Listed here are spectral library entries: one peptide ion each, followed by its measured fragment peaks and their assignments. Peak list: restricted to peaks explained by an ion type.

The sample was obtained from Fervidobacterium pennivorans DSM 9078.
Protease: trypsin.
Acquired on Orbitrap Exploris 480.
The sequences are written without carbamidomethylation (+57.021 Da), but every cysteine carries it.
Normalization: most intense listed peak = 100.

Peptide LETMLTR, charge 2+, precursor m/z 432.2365
158.093	4	y1-NH3
175.119	24	y1
205.100	5	int(TM-CO)
215.139	65	a2
233.095	6	int(TM)
243.134	28	b2
259.140	6	y2-NH3
276.167	10	y2
326.168	2	b3-H2O
344.182	4	b3
346.178	2	int(TML)
372.227	7	y3-NH3
389.250	20	y3
423.231	2	prec-H2O^2
447.224	1	int(TMLT)
520.290	22	y4
603.333	2	y5-H2O
621.338	100	y5
732.368	20	y6-H2O
750.381	39	y6
Probability: 0.99

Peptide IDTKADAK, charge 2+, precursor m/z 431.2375
129.102	100	y1-H2O
130.086	23	y1-NH3
147.113	63	y1
200.139	84	y2-H2O
201.123	13	a2
211.107	4	b2-H2O
218.150	62	y2
229.117	10	b2
308.176	3	y6-H2O^2
315.170	4	y3-H2O
317.181	8	y6^2
333.178	5	y3
374.696	8	y7^2
404.214	14	y4
416.213	15	int(DTKA)
422.235	4	prec-H2O^2
511.291	3	b5-H2O
529.299	4	b5
532.310	6	y5
626.319	2	b6-H2O
633.360	21	y6
644.329	6	b6
730.378	3	y7-H2O
748.379	31	y7
Probability: 0.99

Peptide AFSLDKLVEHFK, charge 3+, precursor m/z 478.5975
120.081	100	Imm-F
129.102	47	y1-H2O
130.086	6	y1-NH3
147.113	11	y1
191.118	42	a2
219.112	8	b2
276.171	2	y2-H2O
294.182	9	y2
348.191	3	int(FSL)
366.176	3	int(VEH)
431.240	6	y3
450.764	2	y7^2
508.283	4	y8^2
560.282	6	y4
564.825	3	y9^2
608.341	16	y10^2
659.351	12	y5
681.870	3	y11^2
682.376	3	y11^2+i
772.435	12	y6
900.529	4	y7
1015.557	9	y8
Probability: 0.99

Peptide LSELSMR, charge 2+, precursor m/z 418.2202
158.092	2	y1-NH3
173.128	91	a2
175.119	12	y1
183.113	3	b2-H2O
189.087	1	int(SE-CO)
199.072	1	int(SE-H2O)
201.123	100	b2
217.082	2	int(SE)
289.134	1	y2-NH3
306.160	1	y2
312.154	2	b3-H2O
330.166	3	b3
376.164	2	y3-NH3
393.192	6	y3
506.276	8	y4
617.308	2	y5-H2O
635.318	14	y5
704.339	2	y6-H2O
722.349	26	y6
Probability: 0.99

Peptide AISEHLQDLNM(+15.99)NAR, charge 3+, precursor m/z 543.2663
157.133	100	a2
158.092	5	y1-NH3
175.119	18	y1
185.128	19	b2
246.156	3	y2
336.129	10	int(SEH-H2O)
354.140	34	int(SEH)
360.199	6	y3
443.235	6	y4-CH4SO
467.225	11	int(ISEH)
494.233	3	int(HLQD)
507.233	6	y4
510.265	2	a5
538.261	3	b5
557.279	15	y5-CH4SO
582.300	9	y10-CH4SO^2
605.788	3	y10-NH3^2
606.287	3	y10-NH3^2+i
614.297	10	y10^2
621.277	12	y5
651.344	3	b6
670.361	6	y6-CH4SO
690.336	10	y12-CH4SO^2
713.827	5	y12-NH3^2
722.336	11	y12^2
734.362	5	y6
785.389	10	y7-CH4SO
849.386	8	y7
894.430	13	b8
913.447	18	y8-CH4SO
960.416	4	y8-NH3
977.447	15	y8
1026.531	13	y9-CH4SO
1090.529	11	y9
Probability: 0.99